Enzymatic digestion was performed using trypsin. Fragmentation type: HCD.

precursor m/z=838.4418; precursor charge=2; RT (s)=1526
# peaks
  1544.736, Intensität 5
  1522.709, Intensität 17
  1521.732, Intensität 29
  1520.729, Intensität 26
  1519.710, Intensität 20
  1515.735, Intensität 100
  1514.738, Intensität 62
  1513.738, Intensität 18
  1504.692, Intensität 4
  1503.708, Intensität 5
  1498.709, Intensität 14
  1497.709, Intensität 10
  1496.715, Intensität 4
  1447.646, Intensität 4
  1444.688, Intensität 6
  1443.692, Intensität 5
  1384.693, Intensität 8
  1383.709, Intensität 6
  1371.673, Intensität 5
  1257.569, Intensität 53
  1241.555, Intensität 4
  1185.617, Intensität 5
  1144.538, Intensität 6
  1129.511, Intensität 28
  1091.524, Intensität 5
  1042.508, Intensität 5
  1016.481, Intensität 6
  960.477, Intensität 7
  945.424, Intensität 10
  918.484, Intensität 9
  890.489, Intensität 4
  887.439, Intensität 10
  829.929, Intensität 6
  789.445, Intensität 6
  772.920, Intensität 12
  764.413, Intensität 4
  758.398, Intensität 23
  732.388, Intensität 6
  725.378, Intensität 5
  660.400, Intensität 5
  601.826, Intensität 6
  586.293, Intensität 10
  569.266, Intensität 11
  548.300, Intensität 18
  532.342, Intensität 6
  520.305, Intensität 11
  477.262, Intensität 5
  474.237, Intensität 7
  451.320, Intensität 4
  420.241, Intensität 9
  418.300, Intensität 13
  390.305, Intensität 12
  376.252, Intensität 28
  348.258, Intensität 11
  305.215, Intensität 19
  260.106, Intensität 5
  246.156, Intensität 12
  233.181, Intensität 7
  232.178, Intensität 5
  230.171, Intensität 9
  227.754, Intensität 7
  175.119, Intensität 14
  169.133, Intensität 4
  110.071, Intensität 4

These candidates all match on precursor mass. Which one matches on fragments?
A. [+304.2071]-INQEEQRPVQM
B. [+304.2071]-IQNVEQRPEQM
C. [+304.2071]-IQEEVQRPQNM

A
b and y ions matched to peaks: 11 for A, 3 for B and 1 for C.

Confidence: confident
Peaks accounted for: 758.398 y_6+, 305.215 whole tag, 418.300 b_1+, 390.305 a_1+, 887.439 y_7+, 918.484 b_5+, 474.237 y_4+, 1144.538 y_9+, 789.445 b_4+, 532.342 b_2+, 601.826 b_7++, 829.929 p-NH3++, 1016.481 y_8+, 260.106 y_2-H2O+, 1185.617 b_7-NH3+, 660.400 b_3+, 1241.555 y_10-NH3+, 890.489 a_5+